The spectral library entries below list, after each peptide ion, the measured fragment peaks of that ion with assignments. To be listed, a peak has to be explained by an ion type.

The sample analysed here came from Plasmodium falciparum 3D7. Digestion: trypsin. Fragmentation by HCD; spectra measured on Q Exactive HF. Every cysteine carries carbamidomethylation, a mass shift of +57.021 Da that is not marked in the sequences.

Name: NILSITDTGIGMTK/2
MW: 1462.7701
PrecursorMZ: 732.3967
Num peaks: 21
129.102 69 y1-H2O
130.086 54 y1-NH3
147.113 86 y1
173.128 207 int(LS-CO)
183.113 122 int(LS-H2O)
200.139 999 a2
201.123 124 int(LS)
228.134 459 b2
248.160 73 y2
341.220 86 b3
379.201 30 y3
410.238 57 b4-H2O
436.222 201 y4
549.304 40 y5
606.329 88 y6
707.376 128 y7
822.397 61 y8
923.451 160 y9
1036.533 85 y10
1123.563 123 y11
1236.643 122 y12
Confidence: near certain, 99%

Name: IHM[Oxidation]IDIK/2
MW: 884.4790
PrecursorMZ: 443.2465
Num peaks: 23
84.081 533 imm(K-NH3)
86.097 999 imm(L/I)
110.071 523 imm(H)
129.102 714 y1-H2O
130.086 457 y1-NH3
147.113 880 y1
223.155 138 a2
242.187 143 y2-H2O
251.150 552 b2
260.196 913 y2
261.127 108 int(M[Oxidation]I)
285.101 134 int(HM[Oxidation])
334.187 135 b3-CH4SO
354.705 137 y6-CH4SO++
376.153 189 int(M[Oxidation]ID)
386.705 129 y6++
398.185 152 b3
513.211 287 int(HM[Oxidation]ID)
562.299 141 b5-CH4SO
571.342 174 y5-CH4SO
626.294 132 b5
635.336 76 y5
708.401 72 y6-CH4SO
Confidence: near certain, 99%